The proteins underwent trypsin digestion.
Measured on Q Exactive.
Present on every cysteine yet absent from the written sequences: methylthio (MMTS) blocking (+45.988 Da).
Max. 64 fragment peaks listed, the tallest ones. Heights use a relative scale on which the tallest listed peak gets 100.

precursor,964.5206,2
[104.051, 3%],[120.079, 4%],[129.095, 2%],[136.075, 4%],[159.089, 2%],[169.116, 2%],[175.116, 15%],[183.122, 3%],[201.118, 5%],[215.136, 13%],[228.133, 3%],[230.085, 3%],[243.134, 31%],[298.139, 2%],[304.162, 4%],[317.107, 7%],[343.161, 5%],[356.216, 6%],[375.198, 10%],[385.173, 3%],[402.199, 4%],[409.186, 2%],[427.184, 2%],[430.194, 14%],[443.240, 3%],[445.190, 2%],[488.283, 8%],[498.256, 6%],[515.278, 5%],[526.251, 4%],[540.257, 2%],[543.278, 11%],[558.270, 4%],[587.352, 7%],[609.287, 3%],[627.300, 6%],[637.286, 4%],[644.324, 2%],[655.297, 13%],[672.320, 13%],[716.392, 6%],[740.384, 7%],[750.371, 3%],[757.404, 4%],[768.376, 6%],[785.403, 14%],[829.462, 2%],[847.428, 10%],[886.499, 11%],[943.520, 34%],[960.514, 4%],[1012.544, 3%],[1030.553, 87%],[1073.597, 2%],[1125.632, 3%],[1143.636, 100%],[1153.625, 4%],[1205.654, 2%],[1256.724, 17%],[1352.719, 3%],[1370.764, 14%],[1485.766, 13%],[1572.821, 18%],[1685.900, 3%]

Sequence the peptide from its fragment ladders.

The precursor at m/z 964.5206 with charge 2+ has a neutral mass of 1927.027 Da.

y fragments, read from the C-terminus, starting with one water and one proton (19.018):
y1 175.116: +156.098 = R
y2 304.162: +129.046 = E
y3 375.198: +71.036 = A
y4 488.283: +113.085 = L/I
y5 587.352: +99.069 = V
y6 716.392: +129.040 = E
y8 886.499: +170.107 = tentatively A + V, or G + L/I, order unknown
y9 943.520: +57.021 = G
y10 1030.553: +87.033 = S
y11 1143.636: +113.083 = L/I
y12 1256.724: +113.088 = L/I
y13 1370.764: +114.040 = N
y15 1572.821: +202.057 = tentatively D + S, order unknown
y16 1685.900: +113.079 = L/I
From the last y ion to the whole peptide (MH+): 242.13 = tentatively E + L/I, or K + N, order unknown

From a start of one proton (1.007), the b ions read from the N-terminal end:
b2 243.134: +242.127 = tentatively E + L/I, or K + N, order unknown
b3 356.216: +113.082 = L/I
b? 672.320: +316.104 = a stretch that the mass alone does not identify
b? 785.403: +113.083 = L/I

What the steps support is {242.127}L{202.057}NLLSG{170.107}EVLAER; they leave the rest open. Read L as L or I.

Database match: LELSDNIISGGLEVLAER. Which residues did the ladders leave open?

LE accounts for the 242.127 gap (calc. 242.127).
SD accounts for the 202.057 gap (calc. 202.059).
GL accounts for the 170.107 gap (calc. 170.106).
Its calculated mass is 1927.026 Da, and the precursor gives 1927.027.

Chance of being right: 0.99
Peak assignments:
* 175.116 = y1 +R
* 304.162 = y2 +E
* 375.198 = y3 +A
* 488.283 = y4 +L
* 587.352 = y5 +V
* 716.392 = y6 +E
* 886.499 = y8 +GL
* 943.520 = y9 +G
* 1030.553 = y10 +S
* 1143.636 = y11 +I
* 1256.724 = y12 +I
* 1370.764 = y13 +N
* 1572.821 = y15 +SD
* 1685.900 = y16 +L
* 243.134 = b2 +LE
* 356.216 = b3 +L
* 672.320 = b6 +SDN
* 785.403 = b7 +I
* 1012.544 = y10-H2O
* 1125.632 = y11-H2O
* 655.297 = b6-NH3
* 768.376 = b7-NH3
* 215.136 = a2
* 644.324 = a6
* 757.404 = a7
* 228.133 = internal NI
* 317.107 = internal SDN
* 343.161 = internal DNI
* 430.194 = internal LSDN
* 445.190 = internal ELSD